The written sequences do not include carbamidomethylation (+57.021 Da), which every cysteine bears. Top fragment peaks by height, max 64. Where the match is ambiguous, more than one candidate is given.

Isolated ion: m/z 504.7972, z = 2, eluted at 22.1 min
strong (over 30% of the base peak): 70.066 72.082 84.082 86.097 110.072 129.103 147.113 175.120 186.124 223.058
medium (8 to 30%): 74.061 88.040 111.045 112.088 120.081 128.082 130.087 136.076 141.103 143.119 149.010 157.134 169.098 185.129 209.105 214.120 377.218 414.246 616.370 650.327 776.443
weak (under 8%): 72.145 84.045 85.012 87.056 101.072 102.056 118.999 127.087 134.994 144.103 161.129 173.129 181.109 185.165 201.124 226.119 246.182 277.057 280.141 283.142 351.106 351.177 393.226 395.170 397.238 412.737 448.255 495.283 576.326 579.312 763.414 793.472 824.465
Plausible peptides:
1. IAAHAADLVK: 0.99
Elemental formula: C45H77N13O13; Calculated monoisotopic mass: 1007.5764 Da; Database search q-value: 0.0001; Organism: Kuenenia stuttgartiensis; Measured neutral mass: 1007.580 Da
Peak annotations:
mz,ion
147.113,y1
246.182,y2
616.370,y6
377.218,y7++
824.465,y8
412.737,y8++
448.255,y9++
185.129,b2
393.226,b4
650.327,b7
763.414,b8
129.103,y1-H2O
130.087,y1-NH3
157.134,a2
181.109,internal AH-CO
209.105,internal AH
280.141,internal AAH
351.177,internal AAHA
395.170,internal HAAD
72.082,imm(V)
84.082,imm(K-NH3)
86.097,imm(L/I)
88.040,imm(D)
110.072,imm(H)

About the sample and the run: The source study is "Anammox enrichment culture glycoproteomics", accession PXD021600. The study's record names Candidatus Kuenenia stuttgartensis and Candidatus Brocadia sapporoensis. The sample: material: enrichment culture biomass. Peptides were produced with trypsin as the protease. Fragmentation: HCD; instrument: Q Exactive.